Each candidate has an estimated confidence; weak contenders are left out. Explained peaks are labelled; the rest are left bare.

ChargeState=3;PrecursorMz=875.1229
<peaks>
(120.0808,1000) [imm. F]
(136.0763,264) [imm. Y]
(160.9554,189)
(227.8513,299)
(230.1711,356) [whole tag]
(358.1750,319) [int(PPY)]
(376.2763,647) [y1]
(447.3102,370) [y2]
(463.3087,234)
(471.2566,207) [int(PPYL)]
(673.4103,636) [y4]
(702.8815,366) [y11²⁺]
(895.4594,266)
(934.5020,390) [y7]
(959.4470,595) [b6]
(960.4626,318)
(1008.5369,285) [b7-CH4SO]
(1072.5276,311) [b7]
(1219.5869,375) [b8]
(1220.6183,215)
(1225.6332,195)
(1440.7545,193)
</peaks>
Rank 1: [TMT6plex]-QM[Oxidation]SYGFLFPPYLSSSPEAK[TMT6plex], 90%
PTMs: a TMT 6/10/11-plex tag on the N-terminus, oxidation on M2 and a TMT 6/10/11-plex tag on K19
Calculated monoisotopic mass: 2622.3446 Da
Precursor mass error: +0.9 ppm
Intensity explained: 76%
Organism: Homo sapiens

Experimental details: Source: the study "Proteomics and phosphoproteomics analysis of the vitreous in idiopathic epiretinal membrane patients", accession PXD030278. The sample was taken from Homo sapiens. Sample conditions: material: vitreous humor. Proteins were proteolysed with trypsin. Mass spectrometer: Orbitrap Exploris 480. Fragmentation method: HCD.